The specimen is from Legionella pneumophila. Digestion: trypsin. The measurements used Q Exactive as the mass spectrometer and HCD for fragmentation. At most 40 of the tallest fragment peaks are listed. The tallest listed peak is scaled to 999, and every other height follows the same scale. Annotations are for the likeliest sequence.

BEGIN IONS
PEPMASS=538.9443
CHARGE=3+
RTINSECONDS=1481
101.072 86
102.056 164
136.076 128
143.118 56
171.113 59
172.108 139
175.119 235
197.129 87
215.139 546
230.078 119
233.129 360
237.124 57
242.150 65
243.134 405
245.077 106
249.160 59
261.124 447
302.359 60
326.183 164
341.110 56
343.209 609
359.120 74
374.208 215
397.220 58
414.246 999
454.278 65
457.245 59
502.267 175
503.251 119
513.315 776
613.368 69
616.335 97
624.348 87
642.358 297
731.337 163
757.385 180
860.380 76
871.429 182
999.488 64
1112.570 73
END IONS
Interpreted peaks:
175.119	y1 +R
343.209	y3 +PA
172.108	y3++
414.246	y4 +A
513.315	y5 +V
642.358	y6 +E
757.385	y7 +D
871.429	y8 +N
999.488	y9 +Q
1112.570	y10 +L
243.134	b2 +IE
503.251	b4 +PY
616.335	b5 +L
326.183	y3-NH3
397.220	y4-NH3
624.348	y6-H2O
215.139	a2
143.118	internal VA-CO
171.113	internal VA
230.078	internal ND
233.129	internal PY-CO
242.150	internal LQ
245.077	internal DE
261.124	internal PY
341.110	internal NDE-H2O
359.120	internal NDE
374.208	internal PYL
502.267	internal PYLQ
731.337	internal PYLQND
101.072	imm(Q)
102.056	imm(E)
136.076	imm(Y)
Call: IEPYLQNDEVAPAR
Match probability: 0.99
Modifications: none | Elemental formula: C71H111N19O24 | Precursor error: +3.8 ppm | Explained intensity: 93% | Precursor neutral mass: 1613.811 Da | Order not shown by the fragments: I1-E2, P3-Y4, P12-A13